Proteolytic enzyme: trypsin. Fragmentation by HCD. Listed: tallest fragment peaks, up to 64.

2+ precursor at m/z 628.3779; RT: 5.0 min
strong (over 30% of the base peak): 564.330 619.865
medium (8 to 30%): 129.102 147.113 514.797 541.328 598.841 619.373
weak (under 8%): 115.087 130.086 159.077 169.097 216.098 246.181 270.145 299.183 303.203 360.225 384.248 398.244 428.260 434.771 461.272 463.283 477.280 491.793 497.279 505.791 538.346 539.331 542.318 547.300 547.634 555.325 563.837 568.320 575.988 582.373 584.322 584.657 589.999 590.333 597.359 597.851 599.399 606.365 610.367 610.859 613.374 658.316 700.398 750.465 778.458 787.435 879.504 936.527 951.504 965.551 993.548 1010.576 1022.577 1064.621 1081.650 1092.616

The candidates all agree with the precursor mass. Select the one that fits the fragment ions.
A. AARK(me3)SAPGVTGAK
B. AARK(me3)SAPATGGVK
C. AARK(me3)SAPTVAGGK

B, AARK(me3)SAPATGGVK. b and y ion matches: 5 for A, 13 for B and 5 for C.

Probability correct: 90%
What each peak is:
* 115.087 = a2
* 129.102 = y1-H2O
* 130.086 = y1-NH3
* 147.113 = y1
* 216.098 = int TGG
* 246.181 = y2
* 270.145 = int PAT
* 299.183 = b3
* 303.203 = y3
* 360.225 = y4
* 398.244 = b8++
* 461.272 = y5
* 477.280 = b10++
* 497.279 = b11-NH3++
* 505.791 = b11++
* 538.346 = b5-H2O
* 539.331 = b5-NH3
* 555.325 = b12++
* 610.367 = b6-NH3
* 619.373 = parent-H2O++
* 619.865 = parent-NH3++
* 700.398 = y8
* 778.458 = b8-NH3
* 787.435 = y9
* 879.504 = b9-NH3
* 936.527 = b10-NH3
* 993.548 = b11-NH3
* 1010.576 = b11
* 1092.616 = b12-NH3